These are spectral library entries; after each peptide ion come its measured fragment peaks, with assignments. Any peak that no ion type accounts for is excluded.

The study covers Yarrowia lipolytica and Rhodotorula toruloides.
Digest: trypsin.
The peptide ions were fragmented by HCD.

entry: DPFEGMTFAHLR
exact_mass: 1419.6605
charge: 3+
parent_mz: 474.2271
mz: [110.0706, 120.0799, 158.0917, 175.1182, 185.0914, 187.0714, 213.0863, 213.1339, 217.1332, 221.1279, 245.1292, 248.6523, 249.1229, 277.1175, 288.2025, 322.1878, 334.1404, 360.1565, 363.7073, 372.7117, 425.2629, 435.8860, 438.2313, 457.7378, 466.7434, 489.1991, 496.3007, 522.2601, 531.2657, 546.2189, 595.7958, 604.8005, 643.3711, 653.3298, 677.2635, 744.4181, 778.3166, 932.4832, 1061.5292]
int: [11, 100, 7, 48, 69, 7, 32, 12, 14, 31, 8, 8, 42, 18, 17, 15, 16, 14, 8, 29, 54, 89, 11, 8, 76, 9, 74, 61, 62, 8, 7, 67, 58, 6, 6, 66, 7, 49, 9]
ion: ["H immonium", "F immonium", "y1-NH3", "y1", "a2", "internal EG", "b2", "y3++", "internal PF-CO", "internal TF-CO", "internal PF", "y4++", "internal TF", "internal FE", "y2", "y5++", "internal FEG", "b3", "y6-H2O++", "y6++", "y3", "y11+++", "y7++", "y8-H2O++", "y8++", "b4", "y4", "y9-H2O++", "y9++", "b5", "y10-H2O++", "y10++", "y5", "y11++", "b6", "y6", "b7", "y8", "y9"]
How sure: firm, 99%

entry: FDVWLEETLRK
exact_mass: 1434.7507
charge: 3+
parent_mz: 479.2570
mz: [120.0796, 129.1012, 130.0854, 147.1116, 159.0905, 187.1428, 215.1379, 235.1066, 258.1584, 263.1012, 286.1537, 303.2115, 401.1804, 444.7599, 517.3438, 529.2862, 537.7996, 587.3338, 644.8470, 646.3864, 775.4290, 888.5125, 1074.5891]
int: [100, 18, 7, 14, 26, 13, 8, 28, 10, 33, 17, 7, 8, 20, 14, 22, 68, 56, 67, 29, 60, 58, 17]
ion: ["F immonium", "y1-H2O", "y1-NH3", "y1", "W immonium", "internal TL-CO", "internal TL", "a2", "internal VW-CO", "b2", "internal VW", "y2", "internal DVW", "y7++", "y4", "y8-NH3++", "y8++", "y9++", "y10++", "y5", "y6", "y7", "y8"]
How sure: firm, 99%

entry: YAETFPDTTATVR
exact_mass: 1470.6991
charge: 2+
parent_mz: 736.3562
mz: [120.0796, 136.0745, 175.1174, 201.0854, 207.1115, 213.0855, 231.0955, 235.1062, 249.1214, 284.1228, 302.1343, 336.1545, 360.1535, 364.1484, 375.2355, 430.7260, 447.1860, 465.2009, 504.2615, 584.2708, 594.2529, 612.2680, 648.3657, 727.3450, 763.3964, 860.4461, 1007.5130, 1108.5610, 1219.6040, 1237.6049, 1308.6361]
int: [2, 9, 3, 2, 12, 2, 2, 16, 1, 4, 2, 2, 2, 8, 1, 7, 6, 6, 4, 4, 6, 2, 7, 3, 4, 100, 24, 20, 2, 7, 3]
ion: ["F immonium", "Y immonium", "y1", "internal AE", "a2", "internal PD", "internal ET", "b2", "internal TF", "internal AET-H2O", "internal AET", "a3", "internal FPD", "b3", "y3", "y8++", "b4-H2O", "b4", "y9++", "a5", "b5-H2O", "b5", "y6", "precursor-H2O++", "y7", "y8", "y9", "y10", "y11-H2O", "y11", "y12"]
How sure: firm, 99%

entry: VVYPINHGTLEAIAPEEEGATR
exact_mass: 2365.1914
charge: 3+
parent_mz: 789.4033
mz: [136.0745, 171.1481, 175.1174, 199.1067, 199.1432, 227.1017, 314.1726, 362.2079, 404.2242, 444.7061, 480.2230, 533.2632, 612.3240, 647.8453, 648.3455, 662.3106, 791.3542, 888.4053, 959.4425, 994.4985, 1003.0064, 1072.5271, 1084.5305, 1094.5939, 1096.5398, 1223.6454, 1224.6444, 1294.6761, 1407.7631, 1478.8008]
int: [19, 24, 4, 4, 17, 6, 3, 5, 8, 33, 6, 8, 5, 4, 5, 14, 9, 100, 40, 4, 6, 10, 7, 3, 9, 5, 6, 23, 5, 5]
ion: ["Y immonium", "a2", "y1", "internal PE-CO", "b2", "internal PE", "internal LEA", "b3", "y4", "y8++", "y9++", "y5", "b11++", "b12++", "b12++ 13C", "y6", "y7", "y8", "y9", "y19-NH3++", "y19++", "y10", "y20++", "b10", "b21++", "b11", "b11 13C", "b12", "b13", "b14"]
How sure: firm, 99%

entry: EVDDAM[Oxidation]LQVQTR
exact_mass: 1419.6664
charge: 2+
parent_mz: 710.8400
mz: [175.1186, 201.1221, 211.1064, 229.1177, 276.1650, 302.0983, 326.1335, 404.2260, 441.1590, 503.2911, 512.1970, 631.3508, 659.2332, 744.4344, 827.4700, 891.4609, 898.5020, 1013.5341, 1077.5342, 1128.5645, 1192.5591]
int: [14, 57, 20, 14, 17, 11, 15, 52, 23, 71, 32, 80, 34, 100, 14, 75, 19, 15, 25, 31, 89]
ion: ["y1", "a2", "b2-H2O", "b2", "y2", "internal DDA", "b3-H2O", "y3", "b4-H2O", "y4", "b5-H2O", "y5", "b6-H2O", "y6", "y7-CH4SO", "y7", "y8-CH4SO", "y9-CH4SO", "y9", "y10-CH4SO", "y10"]
How sure: firm, 99%